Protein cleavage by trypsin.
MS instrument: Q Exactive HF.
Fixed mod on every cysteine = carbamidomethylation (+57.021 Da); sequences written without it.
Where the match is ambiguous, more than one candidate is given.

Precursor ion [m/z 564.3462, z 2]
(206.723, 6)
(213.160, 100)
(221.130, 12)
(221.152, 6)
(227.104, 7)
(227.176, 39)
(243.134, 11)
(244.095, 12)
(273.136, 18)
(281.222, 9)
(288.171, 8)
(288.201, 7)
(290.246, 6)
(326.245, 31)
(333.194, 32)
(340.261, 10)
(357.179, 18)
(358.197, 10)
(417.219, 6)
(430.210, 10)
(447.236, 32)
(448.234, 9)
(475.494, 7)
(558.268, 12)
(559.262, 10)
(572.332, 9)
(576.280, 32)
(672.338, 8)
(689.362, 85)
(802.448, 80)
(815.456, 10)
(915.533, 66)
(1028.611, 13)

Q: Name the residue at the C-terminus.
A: That is lysine (K).

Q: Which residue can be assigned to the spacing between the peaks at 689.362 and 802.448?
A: The gap amounts to 113.086; the matching residue is leucine or isoleucine (L/I) at residue mass 113.084.

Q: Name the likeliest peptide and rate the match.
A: VLLLLENWK
Estimated probability: 99%

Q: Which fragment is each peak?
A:
b2 213.16
internal LL 227.18
internal LE 243.13
internal EN 244.10
b3 326.25
y2 333.19
internal LLL 340.26
internal LEN 357.18
y3-NH3 430.21
y3 447.24
y4-H2O 558.27
y4 576.28
y5-NH3 672.34
y5 689.36
y6 802.45
y7 915.53
y8 1028.61

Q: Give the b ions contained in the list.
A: b2 and b3.

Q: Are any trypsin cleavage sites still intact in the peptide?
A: No missed cleavages.

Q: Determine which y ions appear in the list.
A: y2, y3, y4, y5, y6, y7 and y8.

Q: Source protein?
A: Arylphorin-like (LOC113516215, A0ABM3N0F0), residues 41 to 49; the same sequence is also encoded elsewhere (other genes: 1).